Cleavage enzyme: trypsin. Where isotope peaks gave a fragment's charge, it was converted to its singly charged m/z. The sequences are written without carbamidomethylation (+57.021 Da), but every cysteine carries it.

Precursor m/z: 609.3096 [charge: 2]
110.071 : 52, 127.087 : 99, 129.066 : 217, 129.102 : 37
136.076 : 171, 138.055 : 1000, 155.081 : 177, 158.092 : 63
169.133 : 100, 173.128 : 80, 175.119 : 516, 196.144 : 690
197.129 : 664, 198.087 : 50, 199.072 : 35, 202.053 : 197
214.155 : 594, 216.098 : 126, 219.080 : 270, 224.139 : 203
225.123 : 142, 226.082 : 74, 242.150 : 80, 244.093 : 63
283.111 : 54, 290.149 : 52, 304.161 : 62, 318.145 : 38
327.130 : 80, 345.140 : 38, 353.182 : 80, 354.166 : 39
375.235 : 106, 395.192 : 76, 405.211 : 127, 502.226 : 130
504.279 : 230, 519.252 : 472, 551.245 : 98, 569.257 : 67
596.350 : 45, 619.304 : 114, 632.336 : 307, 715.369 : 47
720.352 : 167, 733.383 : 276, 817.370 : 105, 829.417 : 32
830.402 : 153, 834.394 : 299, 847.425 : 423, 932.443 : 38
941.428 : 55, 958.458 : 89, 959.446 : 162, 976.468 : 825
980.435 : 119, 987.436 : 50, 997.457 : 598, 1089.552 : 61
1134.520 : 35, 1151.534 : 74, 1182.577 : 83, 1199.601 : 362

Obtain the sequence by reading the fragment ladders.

Precursor m/z 609.3096, charge 2+, neutral mass 1216.605 Da.

With water plus a proton (19.018) as the starting point, the y ladder from the C-terminus reads:
y1 175.119: +156.101 = R
y2 304.161: +129.042 = E
y3 405.211: +101.050 = T
y4 519.252: +114.041 = N
y5 632.336: +113.084 = L/I
y6 733.383: +101.047 = T
y7 847.425: +114.042 = N
y8 976.468: +129.043 = E
y9 1089.552: +113.084 = L/I
What is left from the last y ion to MH+: 128.06 = Q

Record: peptide QIENTINTER, matched; mass 1216.605 Da, calculated. The mass differences alone cannot distinguish L from I.

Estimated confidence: 99%
Annotation:
158.092 → y1-NH3
175.119 → y1
198.087 → internal-NT-H2O
214.155 → a2
216.098 → internal-NT
224.139 → b2-H2O
225.123 → b2-NH3
226.082 → internal-EN-H2O
242.150 → b2
244.093 → internal-EN
304.161 → y2
327.130 → internal-ENT-H2O
345.140 → internal-ENT
353.182 → b3-H2O
354.166 → b3-NH3
405.211 → y3
502.226 → y4-NH3
519.252 → y4
569.257 → b5-NH3
632.336 → y5
715.369 → y6-H2O
733.383 → y6
829.417 → y7-H2O
830.402 → y7-NH3
847.425 → y7
958.458 → y8-H2O
959.446 → y8-NH3
976.468 → y8
1089.552 → y9